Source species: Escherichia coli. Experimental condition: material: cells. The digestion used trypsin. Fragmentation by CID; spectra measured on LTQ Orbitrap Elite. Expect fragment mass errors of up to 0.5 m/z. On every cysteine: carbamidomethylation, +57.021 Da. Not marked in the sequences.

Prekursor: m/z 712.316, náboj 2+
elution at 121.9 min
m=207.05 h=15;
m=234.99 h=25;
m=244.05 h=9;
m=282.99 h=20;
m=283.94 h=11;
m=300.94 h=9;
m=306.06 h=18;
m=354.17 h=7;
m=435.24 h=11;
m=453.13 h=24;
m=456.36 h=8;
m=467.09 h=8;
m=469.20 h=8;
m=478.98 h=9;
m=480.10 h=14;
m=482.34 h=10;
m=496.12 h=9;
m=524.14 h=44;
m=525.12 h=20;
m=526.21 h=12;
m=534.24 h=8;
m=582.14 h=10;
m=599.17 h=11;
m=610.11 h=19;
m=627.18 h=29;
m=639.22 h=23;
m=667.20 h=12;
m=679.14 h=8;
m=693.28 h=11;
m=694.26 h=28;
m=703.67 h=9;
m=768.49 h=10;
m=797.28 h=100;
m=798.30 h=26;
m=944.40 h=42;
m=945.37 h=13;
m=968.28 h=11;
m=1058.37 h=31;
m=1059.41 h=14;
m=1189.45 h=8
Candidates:
1) YAMNFSADAFMR (near certain, 99%)
Monoisotopic mass: 1422.6060 Da
Share of listed intensity explained: 68%
Source protein: UDP-3-O-acyl-N-acetylglucosamine deacetylase (lpxC, P0A727)
Measured neutral mass: 1422.617 Da
Stretches of unproven order: Y1-A2, S6-A7, M11-R12
Assigned peaks: [(306.06, "y2"), (453.13, "y3"), (524.14, "y4"), (639.22, "y5"), (797.28, "y7"), (944.40, "y8"), (1058.37, "y9"), (1189.45, "y10"), (234.99, "b2"), (480.10, "b4"), (627.18, "b5"), (693.28, "y6-NH3"), (610.11, "b5-NH3"), (207.05, "a2"), (599.17, "a5"), (525.12, "y4 iso1"), (798.30, "y7 iso1"), (945.37, "y8 iso1"), (1059.41, "y9 iso1")]